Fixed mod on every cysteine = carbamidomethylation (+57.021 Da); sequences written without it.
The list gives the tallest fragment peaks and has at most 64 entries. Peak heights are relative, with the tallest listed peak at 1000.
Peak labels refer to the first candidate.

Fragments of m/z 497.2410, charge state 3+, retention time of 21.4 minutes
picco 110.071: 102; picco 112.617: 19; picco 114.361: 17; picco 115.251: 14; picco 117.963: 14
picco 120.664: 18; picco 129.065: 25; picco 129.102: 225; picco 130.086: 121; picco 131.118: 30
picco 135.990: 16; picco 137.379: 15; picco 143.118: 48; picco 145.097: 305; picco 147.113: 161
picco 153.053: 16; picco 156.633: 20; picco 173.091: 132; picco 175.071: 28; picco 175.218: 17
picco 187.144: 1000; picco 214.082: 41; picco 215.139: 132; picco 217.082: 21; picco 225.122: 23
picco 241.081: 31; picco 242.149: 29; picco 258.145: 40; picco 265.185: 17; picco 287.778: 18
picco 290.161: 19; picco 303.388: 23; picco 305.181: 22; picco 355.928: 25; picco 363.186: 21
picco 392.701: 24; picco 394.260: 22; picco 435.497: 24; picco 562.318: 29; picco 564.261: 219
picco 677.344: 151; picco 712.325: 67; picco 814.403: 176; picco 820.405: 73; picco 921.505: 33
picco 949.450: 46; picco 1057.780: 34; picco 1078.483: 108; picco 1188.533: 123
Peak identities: 110.071 [imm H]; 129.102 [y1-H2O]; 130.086 [y1-NH3]; 147.113 [y1]; 173.091 [y3-H2O(2+)]; 175.071 [int. SS]; 187.144 [a2]; 215.139 [b2]; 217.082 [int. SE]; 258.145 [y2-H2O]; 363.186 [y3]; 564.261 [y5]; 677.344 [y6]; 814.403 [y7]
Rank 1: TLSSGTEHISNSEK
ID confidence: 99%
Chemical formula: C60H100N18O26; Theoretical neutral mass: 1488.7056 Da; Precursor mass error: -3.0 ppm; Explained intensity: 64%; Protein match: Tumor protein d52, putative (G4M0I5); Position in protein: 154-167; Species: Schistosoma mansoni

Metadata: Organism(s): Schistosoma mansoni. The sample: material: esophageal fragment of adult worm; time: adult, 45 days after mouse infection. Peptides were generated by digestion with trypsin. The peptides were measured on Q Exactive HF.